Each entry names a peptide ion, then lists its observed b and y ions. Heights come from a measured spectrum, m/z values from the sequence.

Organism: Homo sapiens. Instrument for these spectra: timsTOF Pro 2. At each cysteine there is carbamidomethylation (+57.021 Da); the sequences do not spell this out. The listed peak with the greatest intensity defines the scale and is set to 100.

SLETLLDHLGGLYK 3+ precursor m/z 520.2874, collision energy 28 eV
mz=310.176, intensity=47, assignment=y2
mz=394.227, intensity=36, assignment=y7^2
mz=423.260, intensity=22, assignment=y3
mz=451.740, intensity=32, assignment=y8^2
mz=480.282, intensity=19, assignment=y4
mz=508.282, intensity=36, assignment=y9^2
mz=537.303, intensity=100, assignment=y5
mz=564.824, intensity=46, assignment=y10^2
mz=615.348, intensity=51, assignment=y11^2
mz=650.387, intensity=49, assignment=y6
mz=679.869, intensity=51, assignment=y12^2
mz=787.446, intensity=26, assignment=y7
mz=902.473, intensity=38, assignment=y8
mz=1015.557, intensity=22, assignment=y9
mz=1128.641, intensity=34, assignment=y10

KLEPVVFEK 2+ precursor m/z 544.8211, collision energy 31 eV
mz=242.186, intensity=49, assignment=b2
mz=276.155, intensity=22, assignment=y2
mz=371.229, intensity=61, assignment=b3
mz=423.224, intensity=66, assignment=y3
mz=468.282, intensity=28, assignment=b4
mz=522.292, intensity=20, assignment=y4
mz=567.350, intensity=35, assignment=b5
mz=621.361, intensity=19, assignment=y5
mz=666.419, intensity=64, assignment=b6
mz=718.413, intensity=100, assignment=y6
mz=813.487, intensity=17, assignment=b7
mz=847.456, intensity=47, assignment=y7
mz=942.529, intensity=30, assignment=b8
mz=960.540, intensity=53, assignment=y8

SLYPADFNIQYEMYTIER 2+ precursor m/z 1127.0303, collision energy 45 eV
mz=304.162, intensity=33, assignment=y2
mz=364.187, intensity=70, assignment=b3
mz=417.246, intensity=62, assignment=y3
mz=461.239, intensity=14, assignment=b4
mz=518.293, intensity=100, assignment=y4
mz=532.277, intensity=59, assignment=b5
mz=647.304, intensity=14, assignment=b6
mz=681.357, intensity=14, assignment=y5
mz=794.372, intensity=51, assignment=b7
mz=941.440, intensity=43, assignment=y7
mz=1021.499, intensity=36, assignment=b9
mz=1232.562, intensity=59, assignment=y9
mz=1441.663, intensity=32, assignment=b12

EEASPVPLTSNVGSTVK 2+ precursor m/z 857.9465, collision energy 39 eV
mz=417.162, intensity=38, assignment=b4
mz=514.214, intensity=38, assignment=b5
mz=590.351, intensity=43, assignment=y6
mz=613.283, intensity=67, assignment=b6
mz=791.426, intensity=63, assignment=y8
mz=823.420, intensity=43, assignment=b8
mz=892.473, intensity=73, assignment=y9
mz=1005.557, intensity=16, assignment=y10
mz=1102.610, intensity=44, assignment=y11
mz=1298.731, intensity=100, assignment=y13

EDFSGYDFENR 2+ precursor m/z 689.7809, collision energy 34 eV
mz=245.077, intensity=31, assignment=b2
mz=289.162, intensity=28, assignment=y2
mz=392.145, intensity=23, assignment=b3
mz=418.204, intensity=14, assignment=y3
mz=479.177, intensity=23, assignment=b4
mz=536.199, intensity=22, assignment=b5
mz=565.273, intensity=22, assignment=y4
mz=680.300, intensity=100, assignment=y5
mz=699.262, intensity=12, assignment=b6
mz=843.363, intensity=28, assignment=y6
mz=900.385, intensity=40, assignment=y7
mz=987.417, intensity=28, assignment=y8
mz=1134.485, intensity=14, assignment=y9

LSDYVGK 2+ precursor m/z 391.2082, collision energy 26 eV
mz=204.134, intensity=44, assignment=y2
mz=303.203, intensity=7, assignment=y3
mz=466.266, intensity=16, assignment=y4
mz=581.293, intensity=28, assignment=y5
mz=668.325, intensity=100, assignment=y6

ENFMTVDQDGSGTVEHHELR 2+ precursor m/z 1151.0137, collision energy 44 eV
mz=244.093, intensity=69, assignment=b2
mz=391.161, intensity=88, assignment=b3
mz=417.246, intensity=52, assignment=y3
mz=522.202, intensity=63, assignment=b4
mz=554.305, intensity=73, assignment=y4
mz=691.363, intensity=100, assignment=y5
mz=820.406, intensity=50, assignment=y6
mz=837.345, intensity=21, assignment=b7
mz=919.474, intensity=75, assignment=y7
mz=1077.544, intensity=85, assignment=y9

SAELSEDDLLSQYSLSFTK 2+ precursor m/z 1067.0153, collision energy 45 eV
mz=288.119, intensity=100, assignment=b3
mz=395.229, intensity=34, assignment=y3
mz=401.203, intensity=69, assignment=b4
mz=482.261, intensity=66, assignment=y4
mz=488.235, intensity=41, assignment=b5
mz=595.345, intensity=41, assignment=y5
mz=682.377, intensity=38, assignment=y6
mz=732.305, intensity=16, assignment=b7
mz=845.440, intensity=20, assignment=y7
mz=847.332, intensity=39, assignment=b8
mz=960.416, intensity=39, assignment=b9
mz=973.499, intensity=17, assignment=y8
mz=1060.531, intensity=33, assignment=y9
mz=1073.500, intensity=16, assignment=b10
mz=1173.615, intensity=77, assignment=y10
mz=1286.699, intensity=16, assignment=y11
mz=1516.753, intensity=20, assignment=y13

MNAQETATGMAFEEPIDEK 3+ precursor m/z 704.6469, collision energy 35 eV
mz=276.155, intensity=9, assignment=y2
mz=317.128, intensity=19, assignment=b3
mz=391.182, intensity=26, assignment=y3
mz=445.186, intensity=9, assignment=b4
mz=503.740, intensity=67, assignment=y8^2
mz=504.266, intensity=43, assignment=y4
mz=574.229, intensity=26, assignment=b5
mz=601.319, intensity=100, assignment=y5
mz=604.779, intensity=31, assignment=y10^2
mz=675.277, intensity=9, assignment=b6
mz=730.362, intensity=20, assignment=y6
mz=746.314, intensity=24, assignment=b7
mz=859.404, intensity=66, assignment=y7
mz=904.383, intensity=28, assignment=b9
mz=1006.473, intensity=31, assignment=y8
mz=1077.510, intensity=9, assignment=y9
mz=1106.460, intensity=16, assignment=b11

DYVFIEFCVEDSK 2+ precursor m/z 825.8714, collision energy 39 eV
mz=279.098, intensity=62, assignment=b2
mz=349.172, intensity=40, assignment=y3
mz=378.166, intensity=95, assignment=b3
mz=478.214, intensity=60, assignment=y4
mz=525.234, intensity=100, assignment=b4
mz=577.283, intensity=70, assignment=y5
mz=638.318, intensity=74, assignment=b5
mz=737.313, intensity=54, assignment=y6
mz=767.361, intensity=25, assignment=b6
mz=884.382, intensity=43, assignment=y7
mz=1013.424, intensity=71, assignment=y8
mz=1126.509, intensity=30, assignment=y9
mz=1173.529, intensity=11, assignment=b9
mz=1273.577, intensity=12, assignment=y10

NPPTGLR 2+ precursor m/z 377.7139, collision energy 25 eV
mz=309.156, intensity=20, assignment=b3
mz=345.224, intensity=35, assignment=y3
mz=410.203, intensity=9, assignment=b4
mz=446.272, intensity=44, assignment=y4
mz=467.225, intensity=4, assignment=b5
mz=543.325, intensity=100, assignment=y5
mz=580.309, intensity=3, assignment=b6
mz=640.378, intensity=16, assignment=y6